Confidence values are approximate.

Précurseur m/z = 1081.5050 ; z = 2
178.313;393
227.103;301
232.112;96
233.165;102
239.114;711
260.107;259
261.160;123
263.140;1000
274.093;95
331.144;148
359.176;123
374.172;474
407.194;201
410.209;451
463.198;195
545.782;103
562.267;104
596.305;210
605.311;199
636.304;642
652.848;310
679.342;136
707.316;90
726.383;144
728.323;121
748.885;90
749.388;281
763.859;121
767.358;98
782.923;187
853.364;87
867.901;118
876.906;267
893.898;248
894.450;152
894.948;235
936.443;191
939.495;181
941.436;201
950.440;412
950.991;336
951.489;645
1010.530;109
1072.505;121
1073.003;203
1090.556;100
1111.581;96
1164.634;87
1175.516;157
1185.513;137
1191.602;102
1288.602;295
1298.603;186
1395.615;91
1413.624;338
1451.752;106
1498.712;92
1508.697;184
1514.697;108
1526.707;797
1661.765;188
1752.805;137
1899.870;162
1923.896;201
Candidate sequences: {"HTPDC[Carbamidomethyl]NKQGFIDLPEFPF": 0.90}
Molecular formula: C99H140N24O29S
Precursor mass error: +0.7 ppm
Intensity explained: 55%
Bonds covered: 8 of 17
Source protein: Betaine--homocysteine S-methyltransferase 1 (BHMT, Q93088)
Residues: 252-269
Measured neutral mass: 2160.995 Da
Order not fixed by the main ion series: H1-T2, P3-K7, Q8-F10, P14-E15, P17-F18
Fragment assignments: 227.103 (internal-PE), 233.165 (internal-FI-CO), 239.114 (b2), 261.160 (internal-FI), 263.140 (y2), 374.172 (internal-PEF), 410.209 (y3), 636.304 (y5), 707.316 (b12++), 749.388 (y6), 763.859 (b13++), 853.364 (b7), 867.901 (b15-H2O++), 876.906 (b15++), 941.436 (b16-H2O++), 950.440 (b16++), 1072.505 (precursor-H2O++), 1073.003 (precursor-NH3++), 1185.513 (b10), 1298.603 (b11), 1395.615 (b12-H2O), 1413.624 (b12), 1498.712 (a13), 1508.697 (b13-H2O), 1526.707 (b13), 1752.805 (b15), 1899.870 (b16), 1923.896 (y16)

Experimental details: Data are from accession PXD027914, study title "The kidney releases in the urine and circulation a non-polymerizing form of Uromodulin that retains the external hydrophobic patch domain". The sample originates from Homo sapiens. Sample conditions: method: Orbitrap Fusion Lumos, chymotrypsin digest, EThcD. Proteolysis was carried out with chymotrypsin. Fragmented using HCD.